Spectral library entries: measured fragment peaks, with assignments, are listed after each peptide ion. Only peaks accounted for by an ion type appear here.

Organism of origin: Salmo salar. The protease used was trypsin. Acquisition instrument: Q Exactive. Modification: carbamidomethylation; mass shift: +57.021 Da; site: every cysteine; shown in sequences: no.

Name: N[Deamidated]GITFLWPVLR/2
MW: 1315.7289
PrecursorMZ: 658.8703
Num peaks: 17
175.119 29 y1+
249.123 18 TF internal
258.143 22 a3+
286.139 5 b3+
310.211 5 PVL internal
362.206 12 ITF internal
369.177 16 b4-H2O+
387.188 5 b4+
467.298 21 y4-NH3+
484.324 70 y4+
516.244 15 b5-H2O+
534.253 4 b5+
653.378 7 y5-NH3+
670.403 100 y5+
783.489 64 y6+
930.556 52 y7+
1031.602 72 y8+
Conf.: confident